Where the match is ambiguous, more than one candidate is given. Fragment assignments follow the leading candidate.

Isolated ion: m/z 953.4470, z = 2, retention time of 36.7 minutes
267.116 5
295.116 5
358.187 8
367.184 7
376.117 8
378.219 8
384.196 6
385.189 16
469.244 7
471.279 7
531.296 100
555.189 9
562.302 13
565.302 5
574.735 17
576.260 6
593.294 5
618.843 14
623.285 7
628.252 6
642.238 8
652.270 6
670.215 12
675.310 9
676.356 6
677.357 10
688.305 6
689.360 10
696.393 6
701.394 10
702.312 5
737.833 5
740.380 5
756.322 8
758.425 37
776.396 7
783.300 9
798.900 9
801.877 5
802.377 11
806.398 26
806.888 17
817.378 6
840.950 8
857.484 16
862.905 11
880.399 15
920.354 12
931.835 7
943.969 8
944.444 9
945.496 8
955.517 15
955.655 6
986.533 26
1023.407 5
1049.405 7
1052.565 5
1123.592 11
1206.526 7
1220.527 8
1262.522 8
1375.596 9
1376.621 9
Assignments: {"y5": 531.296, "y7 +GI": 701.394, "y8 +G": 758.425, "y9 +V": 857.484, "y10 +E": 986.533, "y11 +H": 1123.592, "y11^2": 562.302, "y12^2 +I": 618.843, "y13^2 +D": 676.356, "y15^2 +ME": 806.398, "b2 +YM": 295.116, "b4 +ME": 555.189, "b5 +D": 670.215, "b6 +I": 783.300, "b7 +H": 920.354, "b8 +E": 1049.405, "b9^2 +V": 574.735, "b11 +GG": 1262.522, "b12 +I": 1375.596, "b12^2": 688.305, "b16^2": 880.399, "y16-H2O^2": 862.905, "b14-H2O^2": 756.322, "a2": 267.116, "precursor-H2O^2": 944.444, "MED internal": 376.117, "PGVM internal": 385.189}
Match: YMMEDIHEVGGIPGVMK
ID confidence: 0.99
Monoisotopic mass: 1904.8835 Da | Mass error: -2.1 ppm | Share of listed intensity explained: 60% | Bond coverage: 11 of 16 | Measured neutral mass: 1904.879 Da | Stretches of unproven order: Y1-M2, M3-E4, P13-M16

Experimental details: Organism: Flavobacterium sp. F52. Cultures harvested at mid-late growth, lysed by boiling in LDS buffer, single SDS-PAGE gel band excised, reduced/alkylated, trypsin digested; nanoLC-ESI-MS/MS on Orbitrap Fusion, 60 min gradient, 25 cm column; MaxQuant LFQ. Sample conditions: strain: DSM2064 (UW101); material: whole cells; medium: minimal A medium with xyloglucan. Protease for the digest: trypsin. MS/MS acquired on Orbitrap Fusion.